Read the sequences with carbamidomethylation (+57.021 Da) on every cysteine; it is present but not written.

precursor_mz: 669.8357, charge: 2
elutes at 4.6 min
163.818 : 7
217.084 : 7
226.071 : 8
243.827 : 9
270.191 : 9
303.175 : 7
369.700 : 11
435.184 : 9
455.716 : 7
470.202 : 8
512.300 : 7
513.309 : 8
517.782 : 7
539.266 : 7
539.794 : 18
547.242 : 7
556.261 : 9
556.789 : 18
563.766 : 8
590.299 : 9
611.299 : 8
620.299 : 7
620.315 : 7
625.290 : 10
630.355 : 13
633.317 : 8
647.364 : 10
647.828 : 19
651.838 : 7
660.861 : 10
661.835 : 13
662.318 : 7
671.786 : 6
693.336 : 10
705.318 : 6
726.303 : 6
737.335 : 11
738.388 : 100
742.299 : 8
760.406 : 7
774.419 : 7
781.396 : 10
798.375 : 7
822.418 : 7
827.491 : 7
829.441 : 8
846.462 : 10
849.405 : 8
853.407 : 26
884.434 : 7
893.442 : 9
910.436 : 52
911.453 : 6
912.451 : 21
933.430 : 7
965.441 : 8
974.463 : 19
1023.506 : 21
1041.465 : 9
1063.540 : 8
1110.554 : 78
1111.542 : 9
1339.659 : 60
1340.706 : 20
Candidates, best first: {"VESIGDPEHISR": "99%"}
Calculated mass: 1337.6575 Da | Mass error: -0.5 ppm | Intensity explained: 37% | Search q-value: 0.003 | Source protein: Alpha-2-macroglobulin receptor-associated protein (Lrpap1, P55302) | Protein's organism: Mus musculus | Neutral mass: 1337.657 Da | Order taken from the database: P7-E8, H9-I10, S11-R12
Assigned peaks: 512.300 = y4 | 738.388 = y6 | 369.700 = y6^2+ | 853.407 = y7 | 910.436 = y8 | 455.716 = y8^2+ | 1023.506 = y9 | 1110.554 = y10 | 620.299 = y11^2+ | 539.266 = b10^2+ | 611.299 = y11-H2O^2+

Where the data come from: The sample is from Mus musculus. Sample details: material: sperm; genotype: wild type; extract: urea lysate, trypsin digest. Peptides were produced with trypsin as the protease. Acquired on timsTOF Pro.